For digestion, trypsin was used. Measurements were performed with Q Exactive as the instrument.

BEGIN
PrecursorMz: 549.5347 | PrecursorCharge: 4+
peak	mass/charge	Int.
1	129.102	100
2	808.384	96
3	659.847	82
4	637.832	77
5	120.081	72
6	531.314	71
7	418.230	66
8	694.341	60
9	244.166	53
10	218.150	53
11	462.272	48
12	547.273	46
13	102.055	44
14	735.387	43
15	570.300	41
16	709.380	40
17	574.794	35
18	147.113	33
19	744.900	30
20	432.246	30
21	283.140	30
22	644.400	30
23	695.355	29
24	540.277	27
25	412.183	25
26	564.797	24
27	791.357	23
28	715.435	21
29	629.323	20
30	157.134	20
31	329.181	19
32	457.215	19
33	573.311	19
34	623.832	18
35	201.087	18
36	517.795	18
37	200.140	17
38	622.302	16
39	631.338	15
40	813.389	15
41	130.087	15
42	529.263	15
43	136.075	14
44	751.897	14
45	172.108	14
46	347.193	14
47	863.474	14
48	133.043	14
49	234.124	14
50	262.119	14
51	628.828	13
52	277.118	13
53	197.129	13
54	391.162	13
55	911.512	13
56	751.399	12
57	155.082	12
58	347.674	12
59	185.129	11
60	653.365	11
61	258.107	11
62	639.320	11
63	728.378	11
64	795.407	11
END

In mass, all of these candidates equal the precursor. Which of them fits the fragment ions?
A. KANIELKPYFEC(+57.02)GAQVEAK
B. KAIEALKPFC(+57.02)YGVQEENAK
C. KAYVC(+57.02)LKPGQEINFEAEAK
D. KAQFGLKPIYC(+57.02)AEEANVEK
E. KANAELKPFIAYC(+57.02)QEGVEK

Choice C (KAYVC(+57.02)LKPGQEINFEAEAK). The b and y ions that match come to 5 for A, 3 for B, 17 for C, 2 for D and 3 for E.

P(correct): 0.99
Peak assignments:
102.055 Imm-E
120.081 Imm-F
129.102 y1-H2O
130.087 y1-NH3
133.043 Imm-C(cam)
136.075 Imm-Y
147.113 y1
155.082 internal PG
200.140 b2
201.087 internal EA
218.150 y2
234.124 internal NF-CO
258.107 internal QE
262.119 internal NF
277.118 internal FE
283.140 internal PGQ
329.181 y3-H2O
347.193 y3
347.674 y6 2+
391.162 internal NFE
412.183 internal PGQE
418.230 y4
432.246 b7 2+
462.272 b4
529.263 y5-H2O
547.273 y5
564.797 b10-NH3 2+
573.311 b10 2+
622.302 b5
628.828 b11-H2O 2+
629.323 b11-NH3 2+
637.832 b11 2+
694.341 y6
735.387 b6
751.399 b13 2+
751.897 b13 2+ iso1
791.357 y7-NH3
808.384 y7
863.474 b7